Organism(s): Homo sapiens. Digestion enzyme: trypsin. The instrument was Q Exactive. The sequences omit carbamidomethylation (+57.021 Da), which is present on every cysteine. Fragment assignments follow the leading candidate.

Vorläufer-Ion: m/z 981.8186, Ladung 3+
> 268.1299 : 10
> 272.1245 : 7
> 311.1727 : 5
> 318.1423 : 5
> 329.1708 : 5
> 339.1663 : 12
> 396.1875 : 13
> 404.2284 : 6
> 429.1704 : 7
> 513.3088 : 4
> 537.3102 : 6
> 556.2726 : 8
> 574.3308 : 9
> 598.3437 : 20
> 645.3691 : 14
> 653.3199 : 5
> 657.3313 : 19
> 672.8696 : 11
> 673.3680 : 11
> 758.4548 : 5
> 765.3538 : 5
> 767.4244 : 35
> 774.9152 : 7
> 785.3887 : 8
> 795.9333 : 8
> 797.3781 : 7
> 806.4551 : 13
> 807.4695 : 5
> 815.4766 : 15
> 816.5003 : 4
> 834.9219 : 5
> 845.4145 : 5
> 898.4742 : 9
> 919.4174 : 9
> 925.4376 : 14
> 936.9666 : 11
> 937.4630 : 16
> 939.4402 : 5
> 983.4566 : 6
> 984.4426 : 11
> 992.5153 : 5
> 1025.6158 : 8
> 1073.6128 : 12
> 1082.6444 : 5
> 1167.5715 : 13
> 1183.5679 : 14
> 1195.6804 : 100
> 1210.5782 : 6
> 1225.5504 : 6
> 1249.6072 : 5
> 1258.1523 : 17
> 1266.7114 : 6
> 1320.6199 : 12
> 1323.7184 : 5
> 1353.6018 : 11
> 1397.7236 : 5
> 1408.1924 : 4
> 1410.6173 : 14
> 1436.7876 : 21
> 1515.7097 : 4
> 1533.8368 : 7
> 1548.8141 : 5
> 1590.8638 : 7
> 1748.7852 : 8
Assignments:
- y13, 1195.6804
- y17(2+), 767.4244
- y16, 1436.7876
- y13(2+), 598.3437
- y28(2+), 1258.1523
- y9, 815.4766
- y7, 645.3691
- b16, 1410.6173
- QGPP[Oxidation] internal, 396.1875
- PP[Oxidation]GA internal, 339.1663
- b11, 984.4426
- b15, 1353.6018
- GPP[Oxidation] internal, 268.1299
- y6, 574.3308
- y11, 1025.6158
- PGEKGS internal, 556.2726
- b20, 1748.7852
- y18(2+), 795.9333
- y17, 1533.8368
- y18, 1590.8638
- b5, 429.1704
- b14, 1225.5504
- y14, 1266.7114
- y4, 404.2284
- y8, 758.4548
- y12, 1082.6444
- y11(2+), 513.3088
Proposed sequence: GDAGQPGEKGSP[Oxidation]GAQGPP[Oxidation]GAP[Oxidation]GPLGIAGITGAR 0.65; alternatively GDAGQP[Oxidation]GEKGSPGAQGPP[Oxidation]GAP[Oxidation]GPLGIAGITGAR 0.05; alternatively another sequence or form 0.30
Positional isomers that this scan does not fully resolve.